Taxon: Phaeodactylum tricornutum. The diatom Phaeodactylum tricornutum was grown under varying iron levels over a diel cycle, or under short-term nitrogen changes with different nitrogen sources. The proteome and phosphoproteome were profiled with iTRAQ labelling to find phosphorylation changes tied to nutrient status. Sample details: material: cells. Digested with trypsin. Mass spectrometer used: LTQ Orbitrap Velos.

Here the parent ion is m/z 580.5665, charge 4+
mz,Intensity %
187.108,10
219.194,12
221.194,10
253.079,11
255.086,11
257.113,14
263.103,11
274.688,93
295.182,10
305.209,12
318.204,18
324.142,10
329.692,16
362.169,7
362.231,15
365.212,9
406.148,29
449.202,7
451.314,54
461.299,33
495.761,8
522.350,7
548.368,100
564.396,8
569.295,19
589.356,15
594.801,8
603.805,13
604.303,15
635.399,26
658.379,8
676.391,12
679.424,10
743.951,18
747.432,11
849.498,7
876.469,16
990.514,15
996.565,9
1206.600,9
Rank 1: [iTRAQ8plex]-GVQSAENFSVFDVSPK[iTRAQ8plex] 99%
Chemical formula: C90[13C]14H163N25[15N]2O32
Precursor error: +0.0 ppm
Explained intensity: 67%
Bonds covered: 12 of 15
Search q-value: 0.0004
From protein: Pyrroline-5-carboxylate reductase catalytic N-terminal domain-containing protein (PTTT1_LOCUS34427, A0A8J9X5J1)
Residues: 22-37
Species: Phaeodactylum tricornutum
Order taken from the database: F8-V10, D12-V13
What each peak is: y1 451.314, y2 548.368, y2^2+ 274.688, y3 635.399, y3^2+ 318.204, y5 849.498, y6 996.565, b1 362.231, b2 461.299, b3 589.356, b4 676.391, b5 747.432, b6 876.469, b7 990.514, b4-H2O 658.379, b9-H2O 1206.600, int(SV) 187.108, int(FD) 263.103, int(VFD) 362.169, int(SVFD) 449.202, intact tag 305.209